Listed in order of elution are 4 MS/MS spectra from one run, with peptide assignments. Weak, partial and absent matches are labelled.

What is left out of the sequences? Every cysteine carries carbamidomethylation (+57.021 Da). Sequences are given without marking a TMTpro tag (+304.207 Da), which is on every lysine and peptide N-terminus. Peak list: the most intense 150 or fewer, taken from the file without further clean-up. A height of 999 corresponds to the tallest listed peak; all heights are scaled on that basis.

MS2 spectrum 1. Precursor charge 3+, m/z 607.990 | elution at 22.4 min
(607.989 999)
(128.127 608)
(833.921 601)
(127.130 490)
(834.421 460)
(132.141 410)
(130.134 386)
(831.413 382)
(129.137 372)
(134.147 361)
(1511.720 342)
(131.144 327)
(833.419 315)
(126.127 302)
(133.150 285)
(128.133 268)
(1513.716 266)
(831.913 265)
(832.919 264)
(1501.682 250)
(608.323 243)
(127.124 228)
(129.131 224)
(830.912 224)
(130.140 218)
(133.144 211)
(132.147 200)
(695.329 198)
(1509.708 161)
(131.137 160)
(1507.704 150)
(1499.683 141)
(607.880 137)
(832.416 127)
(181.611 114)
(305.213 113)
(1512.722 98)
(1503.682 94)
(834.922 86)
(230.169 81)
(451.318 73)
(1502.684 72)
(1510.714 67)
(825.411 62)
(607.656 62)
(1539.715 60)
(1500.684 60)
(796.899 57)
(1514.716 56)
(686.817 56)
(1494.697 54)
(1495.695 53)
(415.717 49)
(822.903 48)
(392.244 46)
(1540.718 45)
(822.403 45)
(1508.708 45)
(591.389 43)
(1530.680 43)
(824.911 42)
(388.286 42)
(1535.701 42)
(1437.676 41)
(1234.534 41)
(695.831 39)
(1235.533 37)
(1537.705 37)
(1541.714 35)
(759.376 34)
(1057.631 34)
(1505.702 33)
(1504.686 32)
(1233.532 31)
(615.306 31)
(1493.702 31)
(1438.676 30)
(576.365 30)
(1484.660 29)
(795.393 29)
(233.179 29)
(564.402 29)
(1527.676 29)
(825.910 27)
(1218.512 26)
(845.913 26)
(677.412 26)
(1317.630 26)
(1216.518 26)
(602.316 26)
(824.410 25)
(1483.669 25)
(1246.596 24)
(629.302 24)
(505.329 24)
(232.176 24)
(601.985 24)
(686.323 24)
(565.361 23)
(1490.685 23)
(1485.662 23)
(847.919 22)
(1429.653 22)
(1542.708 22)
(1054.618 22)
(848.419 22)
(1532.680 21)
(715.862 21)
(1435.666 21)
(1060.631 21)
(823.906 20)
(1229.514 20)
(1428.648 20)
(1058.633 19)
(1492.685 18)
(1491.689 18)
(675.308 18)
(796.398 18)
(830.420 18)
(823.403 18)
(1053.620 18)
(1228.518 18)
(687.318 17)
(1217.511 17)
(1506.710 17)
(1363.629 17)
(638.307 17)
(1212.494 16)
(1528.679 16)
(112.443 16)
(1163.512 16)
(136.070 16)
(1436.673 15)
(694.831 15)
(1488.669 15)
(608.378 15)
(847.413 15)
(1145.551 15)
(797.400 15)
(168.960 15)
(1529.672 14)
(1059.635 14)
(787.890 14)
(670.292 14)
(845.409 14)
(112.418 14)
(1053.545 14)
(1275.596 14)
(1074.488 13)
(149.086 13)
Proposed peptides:
- SLATWENENK, carrying a sodium ion in place of a proton (+21.982 Da) at an undetermined site, probability 40%
- none of these, probability 60%
Peak identities:
y1 451.318
y2 565.361
y4 830.420
y4++ 415.717
y6 1145.551
y7 1246.596
y8 1317.630
y9++ 715.862
b1 392.244
b2 505.329
b3 576.365
b4 677.412
precursor-H2O+++ 601.985
precursor+++ 607.989
intact tag 305.213
tag reporter 126.127
tag reporter 127.124
tag reporter 127.130
tag reporter 128.127
tag reporter 128.133
tag reporter 129.131
tag reporter 129.137
tag reporter 130.134
tag reporter 130.140
tag reporter 131.137
tag reporter 131.144
tag reporter 132.141
tag reporter 132.147
tag reporter 133.144
tag reporter 133.150
tag reporter 134.147
precursor-H2O+++ isotope 602.316
precursor+++ isotope 608.323

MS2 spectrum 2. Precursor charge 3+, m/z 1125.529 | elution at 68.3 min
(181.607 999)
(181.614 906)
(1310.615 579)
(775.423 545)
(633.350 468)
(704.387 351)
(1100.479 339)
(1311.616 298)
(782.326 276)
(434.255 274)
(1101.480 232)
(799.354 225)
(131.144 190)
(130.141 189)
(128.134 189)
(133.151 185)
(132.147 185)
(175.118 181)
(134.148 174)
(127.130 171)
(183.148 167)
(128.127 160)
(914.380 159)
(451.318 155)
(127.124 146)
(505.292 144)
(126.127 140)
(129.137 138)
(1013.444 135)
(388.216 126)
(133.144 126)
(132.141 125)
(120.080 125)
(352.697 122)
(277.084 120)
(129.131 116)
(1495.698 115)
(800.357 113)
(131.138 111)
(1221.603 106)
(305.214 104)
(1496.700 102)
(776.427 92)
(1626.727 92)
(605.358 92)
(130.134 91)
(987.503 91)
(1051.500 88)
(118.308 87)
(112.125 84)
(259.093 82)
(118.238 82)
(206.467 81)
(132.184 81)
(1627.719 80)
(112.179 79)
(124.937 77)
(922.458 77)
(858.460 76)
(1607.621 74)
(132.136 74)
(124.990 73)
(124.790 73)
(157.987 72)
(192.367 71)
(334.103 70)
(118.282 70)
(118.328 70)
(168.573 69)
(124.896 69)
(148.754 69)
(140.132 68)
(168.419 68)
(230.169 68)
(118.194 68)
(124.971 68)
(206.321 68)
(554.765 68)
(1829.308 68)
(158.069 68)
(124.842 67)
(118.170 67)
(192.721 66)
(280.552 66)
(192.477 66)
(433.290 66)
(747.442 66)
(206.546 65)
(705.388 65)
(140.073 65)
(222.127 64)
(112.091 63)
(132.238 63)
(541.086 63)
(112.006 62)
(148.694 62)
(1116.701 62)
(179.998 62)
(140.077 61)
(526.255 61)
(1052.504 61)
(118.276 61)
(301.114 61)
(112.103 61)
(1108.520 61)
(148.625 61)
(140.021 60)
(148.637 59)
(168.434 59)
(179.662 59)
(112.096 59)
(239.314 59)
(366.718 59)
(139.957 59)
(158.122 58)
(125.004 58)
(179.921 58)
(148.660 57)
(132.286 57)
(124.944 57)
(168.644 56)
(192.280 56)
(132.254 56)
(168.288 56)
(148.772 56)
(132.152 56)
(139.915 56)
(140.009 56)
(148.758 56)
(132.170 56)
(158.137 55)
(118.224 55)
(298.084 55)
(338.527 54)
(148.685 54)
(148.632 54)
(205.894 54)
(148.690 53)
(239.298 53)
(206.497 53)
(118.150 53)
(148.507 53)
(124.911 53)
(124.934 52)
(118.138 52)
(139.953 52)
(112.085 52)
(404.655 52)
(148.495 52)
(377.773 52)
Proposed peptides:
- EAQAAM[Oxidation]EGLNGQDLMGQPISVDW[Dioxidation]CFVR, probability 85%
- none of these, probability 15%
Peak identities:
y1 175.118
y5 799.354
y6 914.380
y7 1013.444
y8 1100.479
y10 1310.615
y12 1495.698
y13 1626.727
b1 434.255
b2 505.292
b3 633.350
b4 704.387
b5 775.423
b6 922.458
b7 1051.500
b8 1108.520
b9 1221.603
y5-NH3 782.326
b6-CH4SO 858.460
b7-CH4SO 987.503
a3 605.358
internal GQD 301.114
internal M[Oxidation]EG 334.103
R-NH3 immonium 112.085
F immonium 120.080
intact tag 305.214
tag reporter 126.127
tag reporter 127.124
tag reporter 127.130
tag reporter 128.127
tag reporter 128.134
tag reporter 129.131
tag reporter 129.137
tag reporter 130.134
tag reporter 130.141
tag reporter 131.138
tag reporter 131.144
tag reporter 132.136
tag reporter 132.141
tag reporter 132.147
tag reporter 132.152
tag reporter 133.144
tag reporter 133.151
tag reporter 134.148
b4 isotope 705.388
b5 isotope 776.427
y5 isotope 800.357
b7 isotope 1052.504
y8 isotope 1101.480
y10 isotope 1311.616
y12 isotope 1496.700
y13 isotope 1627.719

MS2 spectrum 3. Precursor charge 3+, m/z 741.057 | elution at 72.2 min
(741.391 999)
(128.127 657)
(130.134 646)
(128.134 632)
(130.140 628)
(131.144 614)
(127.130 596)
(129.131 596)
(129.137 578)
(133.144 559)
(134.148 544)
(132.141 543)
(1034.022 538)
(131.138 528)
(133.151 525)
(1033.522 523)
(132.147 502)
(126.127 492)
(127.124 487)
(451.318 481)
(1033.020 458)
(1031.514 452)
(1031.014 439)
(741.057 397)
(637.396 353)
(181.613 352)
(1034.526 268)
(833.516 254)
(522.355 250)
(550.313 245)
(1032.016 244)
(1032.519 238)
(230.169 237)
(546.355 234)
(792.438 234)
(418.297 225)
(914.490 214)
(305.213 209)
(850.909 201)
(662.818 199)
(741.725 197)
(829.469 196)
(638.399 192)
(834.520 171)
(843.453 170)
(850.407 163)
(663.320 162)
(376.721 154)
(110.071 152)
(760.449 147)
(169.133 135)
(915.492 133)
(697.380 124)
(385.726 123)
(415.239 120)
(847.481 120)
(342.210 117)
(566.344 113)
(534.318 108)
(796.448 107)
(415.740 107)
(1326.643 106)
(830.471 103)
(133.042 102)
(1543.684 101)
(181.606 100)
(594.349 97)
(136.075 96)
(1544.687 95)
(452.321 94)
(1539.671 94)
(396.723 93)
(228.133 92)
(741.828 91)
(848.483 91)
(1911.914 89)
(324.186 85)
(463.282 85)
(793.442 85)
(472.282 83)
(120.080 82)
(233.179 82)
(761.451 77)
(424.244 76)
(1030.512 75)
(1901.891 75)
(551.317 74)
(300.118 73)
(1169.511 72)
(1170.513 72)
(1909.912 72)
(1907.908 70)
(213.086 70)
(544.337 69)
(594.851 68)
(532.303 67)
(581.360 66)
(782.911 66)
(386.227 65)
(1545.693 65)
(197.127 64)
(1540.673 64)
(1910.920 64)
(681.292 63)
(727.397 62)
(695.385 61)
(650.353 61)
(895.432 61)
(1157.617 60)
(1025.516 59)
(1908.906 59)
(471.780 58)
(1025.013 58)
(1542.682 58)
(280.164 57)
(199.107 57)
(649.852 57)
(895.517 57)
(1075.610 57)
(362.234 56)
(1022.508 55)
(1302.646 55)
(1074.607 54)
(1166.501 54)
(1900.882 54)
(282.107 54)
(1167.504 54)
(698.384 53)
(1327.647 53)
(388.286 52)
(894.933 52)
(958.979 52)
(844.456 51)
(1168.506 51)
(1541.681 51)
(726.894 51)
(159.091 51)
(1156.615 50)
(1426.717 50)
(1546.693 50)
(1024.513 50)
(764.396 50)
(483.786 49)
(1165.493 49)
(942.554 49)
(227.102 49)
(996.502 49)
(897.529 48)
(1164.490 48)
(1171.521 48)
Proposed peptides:
- GTAYVVYEDIFDAK plus a sodium ion in place of a proton (+21.982 Da), site not determined, probability 90%
Peak identities:
y1 451.318
y2 522.355
y5 897.529
y8 1326.643
b1 362.234
b2 463.282
b3 534.318
b4 697.380
b5 796.448
b6 895.517
precursor+++ 741.057
F immonium 120.080
Y immonium 136.075
intact tag 305.213
tag reporter 126.127
tag reporter 127.124
tag reporter 127.130
tag reporter 128.127
tag reporter 128.134
tag reporter 129.131
tag reporter 129.137
tag reporter 130.134
tag reporter 130.140
tag reporter 131.138
tag reporter 131.144
tag reporter 132.141
tag reporter 132.147
tag reporter 133.144
tag reporter 133.151
tag reporter 134.148
y1 isotope 452.321
b4 isotope 698.384
precursor+++ isotope 741.391
precursor+++ 2nd isotope 741.725
y8 isotope 1327.647

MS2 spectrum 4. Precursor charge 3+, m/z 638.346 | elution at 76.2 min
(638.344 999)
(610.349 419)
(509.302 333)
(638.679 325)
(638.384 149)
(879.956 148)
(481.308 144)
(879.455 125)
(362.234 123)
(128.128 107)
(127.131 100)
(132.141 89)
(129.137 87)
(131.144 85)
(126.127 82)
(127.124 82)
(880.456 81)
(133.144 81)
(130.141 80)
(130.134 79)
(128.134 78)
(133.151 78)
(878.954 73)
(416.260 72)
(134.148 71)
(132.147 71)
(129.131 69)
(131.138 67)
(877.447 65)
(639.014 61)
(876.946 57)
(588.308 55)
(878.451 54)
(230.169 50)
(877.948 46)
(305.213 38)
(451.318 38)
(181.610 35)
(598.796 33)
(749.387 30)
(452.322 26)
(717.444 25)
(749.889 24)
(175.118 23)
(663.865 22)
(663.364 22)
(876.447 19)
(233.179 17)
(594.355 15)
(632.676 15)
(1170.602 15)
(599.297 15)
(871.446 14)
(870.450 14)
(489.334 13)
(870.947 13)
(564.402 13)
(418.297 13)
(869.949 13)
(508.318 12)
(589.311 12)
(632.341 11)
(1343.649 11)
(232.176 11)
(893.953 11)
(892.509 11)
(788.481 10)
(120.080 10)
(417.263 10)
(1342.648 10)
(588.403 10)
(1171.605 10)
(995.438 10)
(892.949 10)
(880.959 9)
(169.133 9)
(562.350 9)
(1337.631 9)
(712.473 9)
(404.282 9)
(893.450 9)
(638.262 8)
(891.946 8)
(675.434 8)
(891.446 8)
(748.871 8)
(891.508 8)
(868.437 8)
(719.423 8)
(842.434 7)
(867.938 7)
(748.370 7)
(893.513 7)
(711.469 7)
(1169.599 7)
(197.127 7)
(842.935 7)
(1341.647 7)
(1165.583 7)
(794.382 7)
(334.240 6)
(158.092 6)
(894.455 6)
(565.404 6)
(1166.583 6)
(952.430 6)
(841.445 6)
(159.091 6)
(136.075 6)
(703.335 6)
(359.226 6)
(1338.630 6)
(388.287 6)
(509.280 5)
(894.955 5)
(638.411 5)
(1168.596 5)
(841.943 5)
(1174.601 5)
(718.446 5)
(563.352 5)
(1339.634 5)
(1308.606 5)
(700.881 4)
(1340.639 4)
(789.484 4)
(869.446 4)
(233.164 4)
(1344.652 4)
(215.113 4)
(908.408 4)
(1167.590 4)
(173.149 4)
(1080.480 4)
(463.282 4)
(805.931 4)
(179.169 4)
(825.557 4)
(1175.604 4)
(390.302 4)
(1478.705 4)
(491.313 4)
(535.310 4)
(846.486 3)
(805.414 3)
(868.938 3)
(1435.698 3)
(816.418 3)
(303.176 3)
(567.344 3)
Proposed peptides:
- LAVEALSSLDGDLAGR plus a sodium ion in place of a proton (+21.982 Da), site not determined, probability 40%
- none of these, probability 60%
Peak identities:
y1 175.118
y3 303.176
y4 416.260
y6 588.308
y12++ 598.796
y15++ 748.370
b1 418.297
b2 489.334
b3 588.403
b4 717.444
b5 788.481
y1-NH3 158.092
y2-NH3 215.113
y9-NH3 908.408
y10-NH3 995.438
y13-NH3 1308.606
y15-NH3 1478.705
a1 390.302
precursor-H2O+++ 632.341
precursor+++ 638.344
intact tag 305.213
tag reporter 126.127
tag reporter 127.124
tag reporter 127.131
tag reporter 128.128
tag reporter 128.134
tag reporter 129.131
tag reporter 129.137
tag reporter 130.134
tag reporter 130.141
tag reporter 131.138
tag reporter 131.144
tag reporter 132.141
tag reporter 132.147
tag reporter 133.144
tag reporter 133.151
tag reporter 134.148
y4 isotope 417.263
y6 isotope 589.311
y12++ isotope 599.297
precursor-H2O+++ isotope 632.676
precursor+++ isotope 638.679
precursor+++ 2nd isotope 639.014
b4 isotope 718.446
y15++ isotope 748.871
b5 isotope 789.484

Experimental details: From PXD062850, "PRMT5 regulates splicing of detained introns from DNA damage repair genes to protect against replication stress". Species sampled: Homo sapiens. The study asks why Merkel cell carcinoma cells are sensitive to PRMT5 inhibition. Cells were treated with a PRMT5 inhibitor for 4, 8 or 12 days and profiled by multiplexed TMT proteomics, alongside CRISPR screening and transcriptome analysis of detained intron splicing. Recorded for this sample: material: Merkel cell carcinoma cells. The protease here was trypsin. The measurements used Orbitrap Eclipse as the mass spectrometer and HCD for fragmentation.